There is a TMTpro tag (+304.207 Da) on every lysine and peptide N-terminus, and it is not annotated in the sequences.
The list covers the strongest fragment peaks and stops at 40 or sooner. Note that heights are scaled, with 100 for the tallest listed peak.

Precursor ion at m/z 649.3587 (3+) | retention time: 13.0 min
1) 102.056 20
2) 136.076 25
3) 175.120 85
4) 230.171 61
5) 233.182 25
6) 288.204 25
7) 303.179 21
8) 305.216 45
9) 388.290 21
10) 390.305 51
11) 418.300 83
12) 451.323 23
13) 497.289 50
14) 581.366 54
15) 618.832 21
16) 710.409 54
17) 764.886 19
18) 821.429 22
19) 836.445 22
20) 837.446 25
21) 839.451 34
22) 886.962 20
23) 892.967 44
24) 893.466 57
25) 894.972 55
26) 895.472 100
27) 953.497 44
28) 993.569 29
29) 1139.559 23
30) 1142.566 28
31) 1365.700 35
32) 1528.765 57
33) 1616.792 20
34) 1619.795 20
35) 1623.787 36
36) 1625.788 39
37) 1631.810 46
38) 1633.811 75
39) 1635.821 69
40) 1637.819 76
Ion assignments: 175.120 -> y1 +R; 303.179 -> y2 +Q; 993.569 -> y5 +EEK; 497.289 -> y5^2+; 618.832 -> y7^2+ +QD; 1365.700 -> y8 +E; 1528.765 -> y9 +Y; 764.886 -> y9^2+; 418.300 -> b1 +I; 581.366 -> b2 +Y; 710.409 -> b3 +E; 953.497 -> b5 +QD; 390.305 -> a1; 102.056 -> Imm-E; 136.076 -> Imm-Y; 305.216 -> whole tag
Peptide call: IYEQDEEKQR 99%
Modified residues: only the fixed ones | Elemental formula: C72[13C]14H138N18[15N]4O28 | Monoisotopic mass: 1945.0402 Da | Intensity explained: 42% | Bond coverage: 6 of 9 | Protein: Glyoxalase domain-containing protein 4 (Glod4, Q9CPV4) | Observed mass: 1945.054 Da

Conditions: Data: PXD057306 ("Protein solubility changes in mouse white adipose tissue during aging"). Biological source: Mus musculus. The study examines how protein solubility (the insoluble proteome) changes in mouse white adipose tissue with aging. Soluble and insoluble tissue fractions were labeled with 18-plex TMT, pooled into one mix, and analyzed as a series of basic pH reverse phase fractions. Sample conditions: run type: fraction series; material: white adipose tissue; fraction: basic pH reverse phase fraction 19. Protein digestion was performed with trypsin. How were the spectra acquired? On Q Exactive HF, using HCD.